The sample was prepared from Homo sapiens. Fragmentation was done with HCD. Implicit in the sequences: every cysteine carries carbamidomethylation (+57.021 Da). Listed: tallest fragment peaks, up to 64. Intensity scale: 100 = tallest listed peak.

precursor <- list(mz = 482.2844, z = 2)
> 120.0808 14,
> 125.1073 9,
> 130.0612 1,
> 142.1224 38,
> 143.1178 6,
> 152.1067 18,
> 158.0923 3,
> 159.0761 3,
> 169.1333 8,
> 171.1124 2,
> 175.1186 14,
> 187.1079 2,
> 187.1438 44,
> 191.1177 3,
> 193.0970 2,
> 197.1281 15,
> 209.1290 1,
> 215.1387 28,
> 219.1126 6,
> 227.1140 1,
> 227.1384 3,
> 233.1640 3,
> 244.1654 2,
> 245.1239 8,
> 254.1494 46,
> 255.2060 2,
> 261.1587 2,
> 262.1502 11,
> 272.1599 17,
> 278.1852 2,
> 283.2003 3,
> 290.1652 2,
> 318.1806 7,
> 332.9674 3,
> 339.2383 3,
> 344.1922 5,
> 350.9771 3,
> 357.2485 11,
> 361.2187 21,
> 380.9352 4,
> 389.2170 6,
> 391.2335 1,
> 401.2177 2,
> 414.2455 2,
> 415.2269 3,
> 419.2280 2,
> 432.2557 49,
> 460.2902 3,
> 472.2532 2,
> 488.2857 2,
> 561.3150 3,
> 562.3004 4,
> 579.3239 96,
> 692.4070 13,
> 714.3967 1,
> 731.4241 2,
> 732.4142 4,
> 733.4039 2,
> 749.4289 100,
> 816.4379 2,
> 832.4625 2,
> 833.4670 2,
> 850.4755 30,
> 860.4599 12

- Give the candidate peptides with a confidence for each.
  LTGLFAVSR, probability 99%

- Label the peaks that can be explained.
  m/z 120.0808: imm(F)
m/z 143.1178: GL-28 internal
m/z 158.0923: y1-17
m/z 159.0761: TG internal
m/z 171.1124: GL internal
m/z 175.1186: y1
m/z 187.1079: VS internal
m/z 187.1438: a2
m/z 191.1177: FA-28 internal
m/z 197.1281: b2-18
m/z 215.1387: b2
m/z 219.1126: FA internal
m/z 233.1640: LF-28 internal
m/z 244.1654: a3
m/z 245.1239: y2-17
m/z 254.1494: b3-18
m/z 261.1587: LF internal
m/z 262.1502: y2
m/z 272.1599: b3
m/z 290.1652: y5(2+)
m/z 318.1806: GLF internal
m/z 344.1922: y3-17
m/z 361.2187: y3
m/z 389.2170: GLFA internal
m/z 414.2455: y4-18
m/z 415.2269: y4-17
m/z 419.2280: TGLF internal
m/z 432.2557: y4
m/z 561.3150: y5-18
m/z 562.3004: y5-17
m/z 579.3239: y5
m/z 692.4070: y6
m/z 731.4241: y7-18
m/z 749.4289: y7
m/z 832.4625: y8-18
m/z 833.4670: y8-18 M+1
m/z 850.4755: y8